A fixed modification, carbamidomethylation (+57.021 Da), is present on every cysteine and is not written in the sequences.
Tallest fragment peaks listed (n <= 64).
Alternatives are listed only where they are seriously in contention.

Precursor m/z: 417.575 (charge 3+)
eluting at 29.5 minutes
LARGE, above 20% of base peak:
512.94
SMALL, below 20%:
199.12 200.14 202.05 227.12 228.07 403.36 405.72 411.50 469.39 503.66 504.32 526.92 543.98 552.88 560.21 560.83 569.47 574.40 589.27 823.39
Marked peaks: 199.12: a2; 227.12: b2; 403.36: y7-H2O 2+; 503.66: y9-H2O 2+; 512.94: y9 2+; 560.21: y10-H2O 2+; 569.47: y10 2+; 589.27: y5; 823.39: y7
Peptide matches:
#1 LLSNPHTLLDK, 0.99
Modifications: none; Elemental formula: C56H95N15O17; Monoisotopic mass: 1249.7030 Da; Neutral mass: 1249.703 Da; Order not shown by the fragments: S3-N4, P5-H6, T7-K11

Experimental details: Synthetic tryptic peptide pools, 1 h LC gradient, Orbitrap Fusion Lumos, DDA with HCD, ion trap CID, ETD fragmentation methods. Sample conditions: run type: standard; material: synthetic tryptic peptide pool. For these spectra the fragmentation method was CID. Fragment masses are of low resolution, good to about 0.5 m/z. Material: synthetic peptides.